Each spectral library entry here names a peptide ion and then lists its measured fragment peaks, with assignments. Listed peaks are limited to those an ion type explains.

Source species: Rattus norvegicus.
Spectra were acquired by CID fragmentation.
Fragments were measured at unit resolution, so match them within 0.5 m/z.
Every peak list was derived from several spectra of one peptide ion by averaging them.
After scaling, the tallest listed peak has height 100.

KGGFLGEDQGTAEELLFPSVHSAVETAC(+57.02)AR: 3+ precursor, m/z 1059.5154
578.40 11 y(5)
693.10 47 y(13)(2+)
707.40 12 y(6)
804.40 17 b(8)
805.50 9 b(8)+i
806.40 14 y(7)
877.40 18 y(8)
879.50 10 y(16)(2+)
964.40 34 y(9)
965.50 14 y(9)+i
1044.30 17 y(19)(2+)
1101.50 39 y(10)
1102.50 17 y(10)+i
1187.40 11 y(22)(2+)
1235.70 10 b(24)(2+) or y(23)-18(2+)
1287.70 9 y(12)
1384.70 100 y(13)
1385.60 65 y(13)+i
1531.70 22 y(14)
1645.70 16 b(16)
1646.60 11 b(16)+i
Confidence: 99%